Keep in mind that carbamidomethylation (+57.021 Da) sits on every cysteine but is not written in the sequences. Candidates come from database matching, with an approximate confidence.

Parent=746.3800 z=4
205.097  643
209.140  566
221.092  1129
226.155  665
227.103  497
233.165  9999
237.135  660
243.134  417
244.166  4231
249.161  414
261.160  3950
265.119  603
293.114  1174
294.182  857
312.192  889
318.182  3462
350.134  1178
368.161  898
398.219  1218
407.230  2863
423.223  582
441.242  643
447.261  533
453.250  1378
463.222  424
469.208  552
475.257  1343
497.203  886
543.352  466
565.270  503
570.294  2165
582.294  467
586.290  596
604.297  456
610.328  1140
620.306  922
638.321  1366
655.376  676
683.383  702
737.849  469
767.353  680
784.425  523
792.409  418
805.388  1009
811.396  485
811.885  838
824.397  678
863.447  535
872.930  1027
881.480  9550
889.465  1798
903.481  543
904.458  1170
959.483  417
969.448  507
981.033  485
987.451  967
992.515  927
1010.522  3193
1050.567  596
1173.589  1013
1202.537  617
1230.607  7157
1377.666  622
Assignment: NNGGDGLVCARHLKLFGYEPTIYYPK
Estimated confidence: probable
Modified residues: only the fixed ones; Chemical formula: C136H204N36O38S; Calculated mass: 2981.4858 Da; Precursor mass error: +1.7 ppm; Explained intensity: 51%; Species: Homo sapiens; Neutral mass: 2981.491 Da; Residues the ladder does not order: N1-L15, P25-K26
Peak labels:
y7	881.480
y10	1230.607
y2	244.166
LFG internal	318.182
y8	1010.522
y3	407.230
y4	570.294
PTIYY internal	638.321
PTIY internal	475.257
GYE internal	350.134
y9	1173.589
y8-18	992.515
FGY internal	368.161
PTI internal	312.192
FGYE internal	497.203
PTI-18 internal	294.182
y5	683.383
y2-18	226.155
y7^2	441.242
y11	1377.666
y6	784.425

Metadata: The sample derives from Homo sapiens. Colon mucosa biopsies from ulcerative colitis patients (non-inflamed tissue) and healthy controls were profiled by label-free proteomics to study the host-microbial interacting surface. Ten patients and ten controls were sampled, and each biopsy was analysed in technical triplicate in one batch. Sample details: material: colon mucosa biopsy (sigmoid); clinical group: ulcerative colitis (non-inflamed tissue); method: nanoLC C18, Q Exactive Plus, positive DDA, label-free. Fragmented by HCD.